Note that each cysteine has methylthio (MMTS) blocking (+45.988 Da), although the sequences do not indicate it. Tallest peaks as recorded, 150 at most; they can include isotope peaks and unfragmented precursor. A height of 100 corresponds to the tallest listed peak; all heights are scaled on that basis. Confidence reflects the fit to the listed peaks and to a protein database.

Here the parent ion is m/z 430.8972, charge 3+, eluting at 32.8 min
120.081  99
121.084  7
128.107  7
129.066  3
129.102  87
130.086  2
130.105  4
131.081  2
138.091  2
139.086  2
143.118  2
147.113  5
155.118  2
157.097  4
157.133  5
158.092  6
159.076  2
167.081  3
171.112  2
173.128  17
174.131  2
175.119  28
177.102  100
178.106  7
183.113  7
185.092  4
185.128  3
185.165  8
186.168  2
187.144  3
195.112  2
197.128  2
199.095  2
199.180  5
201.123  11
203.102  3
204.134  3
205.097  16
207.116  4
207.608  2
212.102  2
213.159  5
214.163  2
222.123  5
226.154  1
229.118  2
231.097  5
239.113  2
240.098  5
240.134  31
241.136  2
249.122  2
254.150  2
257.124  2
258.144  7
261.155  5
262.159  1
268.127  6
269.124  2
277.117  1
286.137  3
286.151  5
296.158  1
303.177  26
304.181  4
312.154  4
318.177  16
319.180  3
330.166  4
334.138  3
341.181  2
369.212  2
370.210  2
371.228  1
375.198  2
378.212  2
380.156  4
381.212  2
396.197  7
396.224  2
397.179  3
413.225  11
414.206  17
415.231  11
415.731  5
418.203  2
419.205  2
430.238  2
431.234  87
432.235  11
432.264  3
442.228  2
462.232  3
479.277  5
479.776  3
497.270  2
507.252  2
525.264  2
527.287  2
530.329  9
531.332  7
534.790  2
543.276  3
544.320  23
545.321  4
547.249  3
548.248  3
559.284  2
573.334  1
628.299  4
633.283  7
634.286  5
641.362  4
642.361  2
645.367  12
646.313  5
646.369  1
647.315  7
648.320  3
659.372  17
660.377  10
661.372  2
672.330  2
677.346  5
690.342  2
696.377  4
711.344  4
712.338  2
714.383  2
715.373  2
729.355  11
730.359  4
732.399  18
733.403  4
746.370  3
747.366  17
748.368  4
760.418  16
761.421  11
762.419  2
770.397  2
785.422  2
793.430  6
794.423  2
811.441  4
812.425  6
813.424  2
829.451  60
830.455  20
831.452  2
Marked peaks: y1 +R at 175.119; y2 +Q at 303.177; y4 +IQ at 544.320; y5 +T at 645.367; y6 +S at 732.399; y7 +P at 829.451; y7 2+ at 415.231; y8 2+ +K at 479.277; b2 +GF at 205.097; b3 +E at 334.138; b4 +K at 462.232; b5 +P at 559.284; b6 +S at 646.313; b7 +T at 747.366; y1-NH3 at 158.092; y2-NH3 at 286.151; y3-H2O at 413.225; y3-NH3 at 414.206; y3-NH3 2+ at 207.608; y6-H2O at 714.383; y6-NH3 at 715.373; y7-H2O at 811.441; y7-NH3 at 812.425; y9-H2O 2+ at 534.790; b7-H2O at 729.355; a2 at 177.102; internal-PS-CO at 157.097; internal-PS-H2O at 167.081; internal-PS at 185.092; internal-KP at 226.154; internal-EK-H2O at 240.134; internal-FE-CO at 249.122; internal-QQ at 257.124; internal-EK at 258.144; internal-PST-H2O at 268.127; internal-FE at 277.117; internal-PST at 286.137; internal-IQQ at 370.210; internal-EKPS at 442.228; imm F at 120.081; imm F iso1 at 121.084; a2 iso1 at 178.106; internal-EK-H2O iso1 at 241.136; y2 iso1 at 304.181; y7 2+ iso1 at 415.731; y8 2+ iso1 at 479.776; y4 iso1 at 545.321; y5 iso1 at 646.369; b7-H2O iso1 at 730.359; y6 iso1 at 733.403; b7 iso1 at 748.368; y7-NH3 iso1 at 813.424; y7 iso1 at 830.455; y7 iso2 at 831.452
Candidate: GFEKPSTIQQR
ID confidence: 99%
Modified residues: none; Formula: C56H91N17O18; Error: -2.3 ppm; From protein: RNA helicase (AXG93_3661s1020, A0A176VKJ8); Location: 107-117; Protein's organism: Marchantia polymorpha; Observed mass: 1289.670 Da; Cleavage: one end was not made by the enzyme; Order taken from the database: G1-F2, I8-Q9

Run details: Taxonomy: Marchantia polymorpha. Proteins were proteolysed with trypsin. For these measurements the instrument was Orbitrap Exploris 480 and fragmentation was done by HCD.